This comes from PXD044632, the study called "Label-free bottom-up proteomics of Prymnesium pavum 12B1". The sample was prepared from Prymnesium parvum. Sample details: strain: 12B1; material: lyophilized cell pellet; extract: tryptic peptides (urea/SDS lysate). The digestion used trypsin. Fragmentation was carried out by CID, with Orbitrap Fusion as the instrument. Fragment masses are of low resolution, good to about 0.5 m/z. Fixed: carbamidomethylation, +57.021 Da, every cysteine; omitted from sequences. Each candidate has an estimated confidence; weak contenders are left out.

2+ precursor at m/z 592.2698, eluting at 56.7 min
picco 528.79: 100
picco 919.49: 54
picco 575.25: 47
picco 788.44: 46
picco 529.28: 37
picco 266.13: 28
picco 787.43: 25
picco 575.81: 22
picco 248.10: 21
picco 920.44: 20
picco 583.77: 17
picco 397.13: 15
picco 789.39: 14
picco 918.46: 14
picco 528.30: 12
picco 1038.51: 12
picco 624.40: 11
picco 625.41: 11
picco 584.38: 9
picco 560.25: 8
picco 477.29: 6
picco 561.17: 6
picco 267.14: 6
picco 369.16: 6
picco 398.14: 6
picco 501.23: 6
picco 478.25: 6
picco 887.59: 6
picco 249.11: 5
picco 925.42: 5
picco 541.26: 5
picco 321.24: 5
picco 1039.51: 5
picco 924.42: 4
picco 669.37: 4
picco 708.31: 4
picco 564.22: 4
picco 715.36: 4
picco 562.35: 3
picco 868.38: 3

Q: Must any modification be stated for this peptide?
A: Modifications to report: none.

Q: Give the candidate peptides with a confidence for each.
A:
1. GAHMYFCGLK 99%

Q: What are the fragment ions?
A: b3-H2O 248.10; b3 266.13; a4 369.16; b4 397.13; y4 477.29; y8++ 528.30; b5 560.25; y5 624.40; y6 787.43; y7 918.46; b8 924.42; y8-NH3 1038.51; y8-NH3 iso1 1039.51

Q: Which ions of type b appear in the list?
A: b3, b4, b5 and b8.

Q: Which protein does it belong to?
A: ferredoxin--NADP(+) reductase (AB1Y20_020054, A0AB34JU15), residues 383 to 392 (shared; other genes: 1).

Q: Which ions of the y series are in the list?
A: y4, y5, y6, y7 and y8.

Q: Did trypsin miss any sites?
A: Zero missed sites.